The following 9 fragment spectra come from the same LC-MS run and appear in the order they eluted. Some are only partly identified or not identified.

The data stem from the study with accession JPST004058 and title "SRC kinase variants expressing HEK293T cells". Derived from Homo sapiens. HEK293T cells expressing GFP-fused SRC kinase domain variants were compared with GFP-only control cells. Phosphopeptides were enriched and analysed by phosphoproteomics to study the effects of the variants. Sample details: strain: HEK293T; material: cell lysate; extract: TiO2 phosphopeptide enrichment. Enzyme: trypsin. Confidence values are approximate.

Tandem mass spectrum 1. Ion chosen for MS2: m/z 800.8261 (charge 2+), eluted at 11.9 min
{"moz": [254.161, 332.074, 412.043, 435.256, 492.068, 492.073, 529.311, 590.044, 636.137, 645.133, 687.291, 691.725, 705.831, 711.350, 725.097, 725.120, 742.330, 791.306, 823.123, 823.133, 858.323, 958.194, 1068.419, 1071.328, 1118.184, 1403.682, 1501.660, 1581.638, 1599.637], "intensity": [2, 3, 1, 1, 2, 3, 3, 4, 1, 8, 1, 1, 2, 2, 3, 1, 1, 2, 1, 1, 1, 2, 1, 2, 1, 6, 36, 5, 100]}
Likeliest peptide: none found
Neutral mass: 1599.638 Da

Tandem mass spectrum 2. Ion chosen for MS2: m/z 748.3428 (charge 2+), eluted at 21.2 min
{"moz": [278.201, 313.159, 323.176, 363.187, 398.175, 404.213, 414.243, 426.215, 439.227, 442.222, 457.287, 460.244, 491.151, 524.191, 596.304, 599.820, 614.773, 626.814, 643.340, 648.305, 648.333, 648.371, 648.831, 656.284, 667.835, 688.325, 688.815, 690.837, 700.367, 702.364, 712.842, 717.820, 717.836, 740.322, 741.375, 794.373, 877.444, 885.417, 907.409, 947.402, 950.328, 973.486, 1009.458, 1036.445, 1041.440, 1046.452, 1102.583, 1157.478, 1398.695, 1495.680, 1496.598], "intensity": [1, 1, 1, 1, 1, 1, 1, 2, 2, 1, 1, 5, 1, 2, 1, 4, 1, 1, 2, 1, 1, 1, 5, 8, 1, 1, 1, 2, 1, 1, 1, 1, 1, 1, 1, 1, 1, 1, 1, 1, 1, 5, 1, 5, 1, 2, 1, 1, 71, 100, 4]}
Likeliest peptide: unidentified
Neutral mass: 1494.671 Da

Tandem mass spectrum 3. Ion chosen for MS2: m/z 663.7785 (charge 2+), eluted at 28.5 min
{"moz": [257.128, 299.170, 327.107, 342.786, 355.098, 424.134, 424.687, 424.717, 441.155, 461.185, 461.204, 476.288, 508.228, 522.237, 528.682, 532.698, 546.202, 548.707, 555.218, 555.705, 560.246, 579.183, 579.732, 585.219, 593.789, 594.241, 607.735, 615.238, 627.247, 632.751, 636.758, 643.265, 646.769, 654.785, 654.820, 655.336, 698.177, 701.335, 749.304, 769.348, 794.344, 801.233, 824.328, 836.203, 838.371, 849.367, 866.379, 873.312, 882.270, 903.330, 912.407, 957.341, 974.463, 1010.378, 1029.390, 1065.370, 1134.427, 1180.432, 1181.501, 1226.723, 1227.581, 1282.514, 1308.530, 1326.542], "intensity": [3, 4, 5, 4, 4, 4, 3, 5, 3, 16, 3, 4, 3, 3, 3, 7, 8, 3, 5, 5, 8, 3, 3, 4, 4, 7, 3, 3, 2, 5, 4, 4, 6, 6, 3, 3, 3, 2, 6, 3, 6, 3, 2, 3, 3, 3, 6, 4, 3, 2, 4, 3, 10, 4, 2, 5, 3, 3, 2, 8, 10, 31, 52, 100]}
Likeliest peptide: not identified
Neutral mass: 1325.542 Da

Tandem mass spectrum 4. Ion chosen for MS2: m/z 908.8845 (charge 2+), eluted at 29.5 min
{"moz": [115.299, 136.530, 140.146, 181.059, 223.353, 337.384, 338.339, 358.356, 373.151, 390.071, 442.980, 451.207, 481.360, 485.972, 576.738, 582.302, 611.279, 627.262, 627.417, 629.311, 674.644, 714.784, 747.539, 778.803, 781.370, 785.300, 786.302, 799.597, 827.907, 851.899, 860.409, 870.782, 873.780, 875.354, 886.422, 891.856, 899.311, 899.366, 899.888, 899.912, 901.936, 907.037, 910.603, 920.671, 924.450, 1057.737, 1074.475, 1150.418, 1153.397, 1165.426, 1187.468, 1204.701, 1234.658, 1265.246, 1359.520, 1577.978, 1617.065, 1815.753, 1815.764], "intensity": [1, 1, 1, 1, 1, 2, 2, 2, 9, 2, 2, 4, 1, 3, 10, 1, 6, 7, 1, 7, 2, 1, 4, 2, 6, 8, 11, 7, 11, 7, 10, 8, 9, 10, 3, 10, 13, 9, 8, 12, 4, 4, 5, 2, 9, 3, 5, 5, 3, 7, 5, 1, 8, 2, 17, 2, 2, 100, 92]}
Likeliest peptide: none found
Neutral mass: 1815.754 Da

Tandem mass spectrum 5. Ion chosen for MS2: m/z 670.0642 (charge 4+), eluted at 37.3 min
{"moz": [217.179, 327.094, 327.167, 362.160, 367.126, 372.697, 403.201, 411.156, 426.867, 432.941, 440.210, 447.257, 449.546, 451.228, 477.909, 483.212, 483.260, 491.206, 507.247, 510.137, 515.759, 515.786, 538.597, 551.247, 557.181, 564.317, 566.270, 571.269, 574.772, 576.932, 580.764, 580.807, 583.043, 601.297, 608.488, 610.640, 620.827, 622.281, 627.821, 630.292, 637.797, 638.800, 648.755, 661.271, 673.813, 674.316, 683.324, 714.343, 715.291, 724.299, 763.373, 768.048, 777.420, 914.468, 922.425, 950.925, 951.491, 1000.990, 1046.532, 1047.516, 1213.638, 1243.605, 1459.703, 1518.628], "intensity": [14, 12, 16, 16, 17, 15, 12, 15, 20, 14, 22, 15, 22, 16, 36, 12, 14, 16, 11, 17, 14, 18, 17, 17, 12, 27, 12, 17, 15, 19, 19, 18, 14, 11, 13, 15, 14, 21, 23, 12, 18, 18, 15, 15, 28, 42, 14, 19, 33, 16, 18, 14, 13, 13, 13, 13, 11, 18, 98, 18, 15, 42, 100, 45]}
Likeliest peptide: no reliable match
Neutral mass: 2676.228 Da

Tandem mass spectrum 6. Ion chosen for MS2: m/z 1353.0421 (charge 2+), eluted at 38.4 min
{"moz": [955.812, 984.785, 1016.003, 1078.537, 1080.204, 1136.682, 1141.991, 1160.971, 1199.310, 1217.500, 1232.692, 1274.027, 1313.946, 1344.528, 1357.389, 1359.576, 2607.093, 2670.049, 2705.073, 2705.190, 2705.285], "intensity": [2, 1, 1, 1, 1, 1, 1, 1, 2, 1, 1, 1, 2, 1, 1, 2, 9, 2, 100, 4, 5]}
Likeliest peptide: unidentified
Neutral mass: 2704.070 Da

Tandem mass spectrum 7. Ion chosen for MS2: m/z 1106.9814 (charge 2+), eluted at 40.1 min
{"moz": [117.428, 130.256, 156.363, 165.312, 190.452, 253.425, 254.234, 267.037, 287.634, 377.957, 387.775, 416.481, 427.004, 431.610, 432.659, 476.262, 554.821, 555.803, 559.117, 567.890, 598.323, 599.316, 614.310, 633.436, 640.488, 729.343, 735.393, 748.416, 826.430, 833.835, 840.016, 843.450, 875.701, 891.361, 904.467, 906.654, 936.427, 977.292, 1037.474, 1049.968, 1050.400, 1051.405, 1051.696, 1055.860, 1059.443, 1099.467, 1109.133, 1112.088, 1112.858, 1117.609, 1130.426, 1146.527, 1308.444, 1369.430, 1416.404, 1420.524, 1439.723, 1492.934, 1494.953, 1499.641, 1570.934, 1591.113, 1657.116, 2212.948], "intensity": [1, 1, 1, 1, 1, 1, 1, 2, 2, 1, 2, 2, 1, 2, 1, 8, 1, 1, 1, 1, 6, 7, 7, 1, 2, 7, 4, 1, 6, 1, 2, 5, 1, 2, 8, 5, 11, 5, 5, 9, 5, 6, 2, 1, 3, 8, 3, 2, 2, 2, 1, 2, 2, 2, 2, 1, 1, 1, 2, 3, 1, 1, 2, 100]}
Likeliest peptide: LGESVQDLSSFDEYSS(+79.97)ELK
Estimated probability: 0.20
Not ruled out: LGESVQDLSSFDEYS(+79.97)SELK (0.15); LGESVQDLSSFDEY(+79.97)SSELK (0.15)
Neutral mass: 2211.948 Da
Fragment assignments under the best match: 614.310 = b6+ | 729.343 = b7+ | 1050.400 = y8+ | 1051.405 = y8+ isotope | 1146.527 = b11-NH3+ | 2212.948 = parent+

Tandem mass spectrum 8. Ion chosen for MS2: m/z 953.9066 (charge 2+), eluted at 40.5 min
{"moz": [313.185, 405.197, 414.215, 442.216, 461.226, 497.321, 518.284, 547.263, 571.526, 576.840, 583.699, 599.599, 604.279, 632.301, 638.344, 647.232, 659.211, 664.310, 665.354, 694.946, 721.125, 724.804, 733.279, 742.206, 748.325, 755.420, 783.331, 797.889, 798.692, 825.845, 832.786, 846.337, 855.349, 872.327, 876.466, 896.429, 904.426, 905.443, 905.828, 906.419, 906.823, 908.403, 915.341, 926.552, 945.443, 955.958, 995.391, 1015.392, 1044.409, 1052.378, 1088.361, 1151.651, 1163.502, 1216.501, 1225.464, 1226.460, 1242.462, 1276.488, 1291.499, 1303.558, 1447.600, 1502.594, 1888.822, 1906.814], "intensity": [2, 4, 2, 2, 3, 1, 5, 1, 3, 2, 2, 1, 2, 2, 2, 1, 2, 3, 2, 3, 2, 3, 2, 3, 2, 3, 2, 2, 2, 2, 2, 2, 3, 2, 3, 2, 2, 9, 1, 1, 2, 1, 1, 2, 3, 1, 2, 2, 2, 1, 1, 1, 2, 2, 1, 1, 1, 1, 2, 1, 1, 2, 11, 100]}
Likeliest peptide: RGSGDSSTS(+79.97)TSTSRGGGGGR
Estimated probability: 0.15
Not ruled out: RGSGDSSTSTSTS(+79.97)RGGGGGR (0.15); RGSGDSSTSTS(+79.97)TSRGGGGGR (0.15); RGSGDSSTST(+79.97)STSRGGGGGR (0.10)
Neutral mass: 1905.799 Da
Fragment assignments under the best match: 748.325 = b8+ | 1291.499 = b13+ | 1447.600 = b14+

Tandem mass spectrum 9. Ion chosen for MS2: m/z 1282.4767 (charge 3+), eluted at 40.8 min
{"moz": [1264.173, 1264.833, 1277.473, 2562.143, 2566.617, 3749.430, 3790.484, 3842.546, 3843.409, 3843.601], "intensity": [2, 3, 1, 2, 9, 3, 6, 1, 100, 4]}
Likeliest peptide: no peptide assigned
Neutral mass: 3844.408 Da